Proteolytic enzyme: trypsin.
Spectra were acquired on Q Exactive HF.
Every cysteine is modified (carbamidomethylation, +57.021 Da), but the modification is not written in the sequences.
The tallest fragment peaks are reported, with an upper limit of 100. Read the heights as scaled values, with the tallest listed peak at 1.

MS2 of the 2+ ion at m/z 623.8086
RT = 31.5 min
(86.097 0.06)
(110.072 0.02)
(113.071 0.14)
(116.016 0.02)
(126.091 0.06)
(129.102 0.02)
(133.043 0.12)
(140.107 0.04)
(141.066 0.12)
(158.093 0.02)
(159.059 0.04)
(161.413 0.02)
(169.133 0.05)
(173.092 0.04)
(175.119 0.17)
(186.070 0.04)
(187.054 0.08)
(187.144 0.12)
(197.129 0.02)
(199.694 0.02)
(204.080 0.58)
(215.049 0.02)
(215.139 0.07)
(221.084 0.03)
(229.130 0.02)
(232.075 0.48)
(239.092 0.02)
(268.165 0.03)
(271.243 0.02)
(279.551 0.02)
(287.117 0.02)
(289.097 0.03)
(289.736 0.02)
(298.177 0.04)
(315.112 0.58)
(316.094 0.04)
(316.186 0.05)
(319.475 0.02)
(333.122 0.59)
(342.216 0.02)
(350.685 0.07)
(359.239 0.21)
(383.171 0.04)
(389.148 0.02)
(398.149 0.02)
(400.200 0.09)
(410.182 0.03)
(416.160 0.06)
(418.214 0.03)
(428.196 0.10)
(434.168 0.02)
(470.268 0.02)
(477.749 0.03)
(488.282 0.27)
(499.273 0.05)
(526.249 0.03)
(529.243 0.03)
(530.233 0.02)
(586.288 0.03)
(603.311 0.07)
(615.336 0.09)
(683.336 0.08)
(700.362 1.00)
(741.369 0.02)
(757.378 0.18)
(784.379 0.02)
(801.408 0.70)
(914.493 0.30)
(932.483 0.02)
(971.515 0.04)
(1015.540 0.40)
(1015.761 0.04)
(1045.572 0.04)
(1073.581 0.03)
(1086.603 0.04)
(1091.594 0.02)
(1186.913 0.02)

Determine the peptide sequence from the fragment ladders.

With m/z 623.8086 and charge 2+, the precursor has a neutral mass of 1245.603 Da.

y series, read from the C-terminus, beginning at water plus a proton (19.018):
y1 175.119: +156.101 = R
y 359.239: +184.120 = possibly A + L/I (order not shown)
y 488.282: +129.043 = E
y 603.311: +115.029 = D
y 700.362: +97.051 = P
y 801.408: +101.046 = T
y 914.493: +113.085 = L/I
y 1015.540: +101.047 = T
From the last y ion up to MH+: 231.07 = possibly A + C(+57.02) (order not shown)

b ladder, read from the N-terminal end, beginning with a proton (1.007):
b2 232.075: +231.068 = possibly A + C(+57.02) (order not shown)
b3 333.122: +101.047 = T

What the steps support is (231.068 Da)TLTPDE(184.120 Da)R; they leave the rest open. L is written for L/I.

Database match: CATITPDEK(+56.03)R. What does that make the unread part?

C(+57.02)A weighs 231.068, for the gap of 231.068.
K(+56.03) weighs 184.121, for the gap of 184.120.
The peptide's calculated mass is 1245.602 Da.

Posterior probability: 0.90
Annotated peaks:
| m/z | ion |
|---|---|
| 86.097 | imm L/I |
| 133.043 | a(1) |
| 158.093 | y(1)-NH3 |
| 173.092 | internal-AT |
| 175.119 | y(1) |
| 187.144 | internal-TI-CO |
| 197.129 | internal-TI-H2O |
| 204.080 | a(2) |
| 215.139 | internal-TI |
| 232.075 | b(2) |
| 298.177 | internal-TIT-H2O |
| 315.112 | b(3)-H2O |
| 316.186 | internal-TIT |
| 333.122 | b(3) |
| 342.216 | y(2)-NH3 |
| 350.685 | y(5)++ |
| 359.239 | y(2) |
| 428.196 | b(4)-H2O |
| 470.268 | y(3)-H2O |
| 488.282 | y(3) |
| 499.273 | y(8)-H2O++ |
| 526.249 | internal-PDEK(+56.03) |
| 529.243 | b(5)-H2O |
| 586.288 | y(4)-NH3 |
| 603.311 | y(4) |
| 683.336 | y(5)-NH3 |
| 700.362 | y(5) |
| 784.379 | y(6)-NH3 |
| 801.408 | y(6) |
| 914.493 | y(7) |
| 1015.540 | y(8) |